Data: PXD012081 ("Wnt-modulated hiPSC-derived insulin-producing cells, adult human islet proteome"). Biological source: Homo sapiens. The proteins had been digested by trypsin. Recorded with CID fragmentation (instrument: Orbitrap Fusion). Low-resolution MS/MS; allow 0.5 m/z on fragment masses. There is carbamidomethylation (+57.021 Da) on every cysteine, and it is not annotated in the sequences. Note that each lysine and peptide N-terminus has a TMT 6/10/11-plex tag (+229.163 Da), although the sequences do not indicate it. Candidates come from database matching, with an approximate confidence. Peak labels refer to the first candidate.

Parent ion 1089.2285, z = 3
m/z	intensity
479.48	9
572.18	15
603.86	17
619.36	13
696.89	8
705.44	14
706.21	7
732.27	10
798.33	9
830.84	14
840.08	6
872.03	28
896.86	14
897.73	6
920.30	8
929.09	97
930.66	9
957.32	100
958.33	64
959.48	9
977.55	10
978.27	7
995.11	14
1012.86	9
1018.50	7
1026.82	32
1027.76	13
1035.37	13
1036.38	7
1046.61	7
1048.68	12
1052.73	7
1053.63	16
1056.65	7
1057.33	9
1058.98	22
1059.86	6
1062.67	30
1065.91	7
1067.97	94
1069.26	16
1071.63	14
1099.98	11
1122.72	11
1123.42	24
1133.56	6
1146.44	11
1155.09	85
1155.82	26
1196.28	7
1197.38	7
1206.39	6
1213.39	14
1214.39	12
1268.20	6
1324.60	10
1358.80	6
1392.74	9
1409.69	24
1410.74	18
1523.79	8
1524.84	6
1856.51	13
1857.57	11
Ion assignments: 619.36 -> y3 +NEK, 732.27 -> y4 +L, 957.32 -> y6 +PQ, 1213.39 -> y8 +QQ, 1409.69 -> y10 +PV, 705.44 -> y10 2+, 1523.79 -> y11 +N, 978.27 -> b4, 1206.39 -> b6 +LD, 603.86 -> b6 2+, 798.33 -> b9 2+ +EME, 872.03 -> b10 2+ +F, 1856.51 -> b11 +N, 929.09 -> b11 2+, 977.55 -> b12 2+ +P, 1026.82 -> b13 2+ +V, 1155.09 -> b15 2+ +QQ, 1324.60 -> b18 2+ +PQL, 1146.44 -> b15-NH3 2+ or b15-H2O 2+, 958.33 -> y6 iso1, 1214.39 -> y8 iso1, 1410.74 -> y10 iso1, 1524.84 -> y11 iso1, 1857.57 -> b11 iso1
Suggested sequence: DM(ox)EKLDEMEFNPVQQPQLNEK (prob. 90%); or DMEKLDEM(ox)EFNPVQQPQLNEK (prob. 10%)
The peaks do not settle the modification site.
PTMs: oxidation on M2
Calculated mass: 3264.6615 Da
Explained intensity: 54%
Bonds covered: 10 of 20
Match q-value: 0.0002
Source protein: WW domain-binding protein 11 (WBP11, Q9Y2W2)
Species: Homo sapiens